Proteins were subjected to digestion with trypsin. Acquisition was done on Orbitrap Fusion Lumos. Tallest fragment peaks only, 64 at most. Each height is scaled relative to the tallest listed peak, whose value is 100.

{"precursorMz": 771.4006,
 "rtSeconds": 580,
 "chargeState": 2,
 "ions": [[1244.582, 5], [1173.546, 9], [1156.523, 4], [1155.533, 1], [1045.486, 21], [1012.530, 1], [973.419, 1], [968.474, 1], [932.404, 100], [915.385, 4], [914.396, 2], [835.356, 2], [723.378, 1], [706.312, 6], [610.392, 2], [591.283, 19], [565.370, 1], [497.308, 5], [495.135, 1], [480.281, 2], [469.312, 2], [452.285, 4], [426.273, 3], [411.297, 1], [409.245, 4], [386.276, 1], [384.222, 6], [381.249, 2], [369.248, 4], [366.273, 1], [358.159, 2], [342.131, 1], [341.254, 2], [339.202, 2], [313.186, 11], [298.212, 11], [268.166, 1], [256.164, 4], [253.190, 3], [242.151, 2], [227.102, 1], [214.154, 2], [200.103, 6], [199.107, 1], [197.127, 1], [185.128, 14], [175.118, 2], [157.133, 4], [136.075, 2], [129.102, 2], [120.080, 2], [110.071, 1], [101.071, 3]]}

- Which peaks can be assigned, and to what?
  m/z 175.118: y1 +R
m/z 591.283: y6
m/z 706.312: y7 +D
m/z 835.356: y8 +E
m/z 932.404: y9 +P
m/z 1045.486: y10 +L
m/z 1173.546: y11 +Q
m/z 1244.582: y12 +A
m/z 185.128: b2 +LA
m/z 298.212: b3 +L
m/z 369.248: b4 +A
m/z 497.308: b5 +Q
m/z 610.392: b6 +L
m/z 914.396: y9-H2O
m/z 915.385: y9-NH3
m/z 1155.533: y11-H2O
m/z 1156.523: y11-NH3
m/z 480.281: b5-NH3
m/z 157.133: a2
m/z 341.254: a4
m/z 469.312: a5
m/z 199.107: int. PE-CO
m/z 200.103: int. AQ
m/z 214.154: int. QL-CO
m/z 227.102: int. PE
m/z 242.151: int. QL
m/z 256.164: int. ALA
m/z 313.186: int. LAQ
m/z 339.202: int. QLP
m/z 342.131: int. PED
m/z 384.222: int. ALAQ
m/z 426.273: int. LAQL
m/z 101.071: Imm-Q

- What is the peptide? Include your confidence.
  LALAQLPEDGSQGSR (99%)

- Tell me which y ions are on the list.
  y1, y6, y7, y8, y9, y10, y11 and y12.

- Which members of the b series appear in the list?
  b2, b3, b4, b5 and b6.